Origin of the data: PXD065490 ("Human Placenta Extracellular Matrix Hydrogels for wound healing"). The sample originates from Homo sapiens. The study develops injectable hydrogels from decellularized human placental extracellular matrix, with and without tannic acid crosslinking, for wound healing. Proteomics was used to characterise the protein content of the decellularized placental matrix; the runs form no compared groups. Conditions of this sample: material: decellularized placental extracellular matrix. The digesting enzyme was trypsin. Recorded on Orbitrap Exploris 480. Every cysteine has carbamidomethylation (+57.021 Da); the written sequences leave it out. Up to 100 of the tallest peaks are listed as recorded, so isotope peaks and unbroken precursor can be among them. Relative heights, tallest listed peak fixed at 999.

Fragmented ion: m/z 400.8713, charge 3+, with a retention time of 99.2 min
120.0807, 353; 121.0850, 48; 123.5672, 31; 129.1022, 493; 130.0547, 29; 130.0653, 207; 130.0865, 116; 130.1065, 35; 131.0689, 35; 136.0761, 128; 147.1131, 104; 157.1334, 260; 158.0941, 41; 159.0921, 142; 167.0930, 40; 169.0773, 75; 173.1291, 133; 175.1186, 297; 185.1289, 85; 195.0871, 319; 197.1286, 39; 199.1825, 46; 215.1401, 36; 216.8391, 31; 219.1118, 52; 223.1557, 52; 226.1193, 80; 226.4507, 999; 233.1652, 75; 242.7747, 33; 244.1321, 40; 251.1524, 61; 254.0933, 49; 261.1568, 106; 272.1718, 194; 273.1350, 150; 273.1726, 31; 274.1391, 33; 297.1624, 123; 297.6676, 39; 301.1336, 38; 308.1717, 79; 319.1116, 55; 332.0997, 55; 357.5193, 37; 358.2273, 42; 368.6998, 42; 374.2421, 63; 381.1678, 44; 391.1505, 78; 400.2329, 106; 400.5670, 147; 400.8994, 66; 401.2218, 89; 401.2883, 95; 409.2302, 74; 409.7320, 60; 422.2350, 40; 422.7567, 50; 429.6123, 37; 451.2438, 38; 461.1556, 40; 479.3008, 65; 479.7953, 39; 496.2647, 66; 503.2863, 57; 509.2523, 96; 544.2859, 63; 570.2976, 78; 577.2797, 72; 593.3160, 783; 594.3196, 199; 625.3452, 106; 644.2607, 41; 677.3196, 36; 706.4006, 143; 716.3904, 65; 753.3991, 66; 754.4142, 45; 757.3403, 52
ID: NWGHIPSHPR
Est. probability: 0.99
Formula: C54H77N19O13; Precursor error: -2.3 ppm; Protein match: Basement membrane-specific heparan sulfate proteoglycan core protein (HSPG2, P98160); Position in protein: 443-452; Organism: Homo sapiens; Precursor neutral mass: 1199.592 Da; Cleavage: one end was not made by the enzyme; Stretches of unproven order: N1-W2
Matched peaks: 158.0941 -> y1-17 | 159.0921 -> imm. W | 175.1186 -> y1 | 272.1718 -> y2 | 273.1350 -> a2 | 273.1726 -> y2 M+1 | 274.1391 -> a2 M+1 | 297.1624 -> y5^2+ | 301.1336 -> b2 | 308.1717 -> int GHI | 381.1678 -> int WGH | 409.2302 -> y3 | 422.2350 -> y7^2+ | 496.2647 -> y4 | 593.3160 -> y5 | 594.3196 -> y5 M+1 | 706.4006 -> y6